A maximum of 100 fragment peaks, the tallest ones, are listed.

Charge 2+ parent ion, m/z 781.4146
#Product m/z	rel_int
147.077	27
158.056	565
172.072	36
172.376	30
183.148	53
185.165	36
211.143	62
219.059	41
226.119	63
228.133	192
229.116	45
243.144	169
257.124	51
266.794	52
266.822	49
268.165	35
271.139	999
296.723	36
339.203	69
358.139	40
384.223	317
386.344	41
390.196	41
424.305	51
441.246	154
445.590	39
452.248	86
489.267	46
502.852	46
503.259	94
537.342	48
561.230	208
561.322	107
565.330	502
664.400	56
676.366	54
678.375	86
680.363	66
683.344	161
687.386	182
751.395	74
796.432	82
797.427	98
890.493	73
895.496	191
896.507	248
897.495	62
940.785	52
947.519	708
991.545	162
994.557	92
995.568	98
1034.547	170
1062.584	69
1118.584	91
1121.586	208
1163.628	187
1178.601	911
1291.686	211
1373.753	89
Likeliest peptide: (carb)-NIIGSSPVADFSAIK - 99%
Modified residues: carbamylation on the N-terminus | Molecular formula: C69H112N18O23 | Calculated monoisotopic mass: 1560.8148 Da | Precursor mass error: -0.1 ppm | From protein: Epidermal growth factor receptor substrate 15 (EPS15, P42566) | Protein positions: 319-333 | Protein's organism: Homo sapiens | Stretches of unproven order: P7-V8, F11-K15
Fragment matches: 158.056: b1, 243.144: a2, 268.165: internal PVA, 271.139: b2, 384.223: b3, 441.246: b4, 565.330: y5, 680.363: y6, 751.395: y7, 947.519: y9, 1034.547: y10, 1121.586: y11, 1178.601: y12, 1291.686: y13

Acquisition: The sample comes from Homo sapiens. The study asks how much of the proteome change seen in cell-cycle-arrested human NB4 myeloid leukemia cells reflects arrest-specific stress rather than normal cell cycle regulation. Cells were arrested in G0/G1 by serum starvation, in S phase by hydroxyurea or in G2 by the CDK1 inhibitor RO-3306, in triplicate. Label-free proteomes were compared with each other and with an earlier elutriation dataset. Urea lysis, TCEP/iodoacetamide, Lys-C then trypsin digestion, C18 desalting, hSAX fractionation pooled into 4 fractions; nanoLC C18 50 cm, 220 min gradient, Q Exactive Top10 HCD, label-free quantification. Digestion of the proteins employed trypsin. Fragmentation = HCD.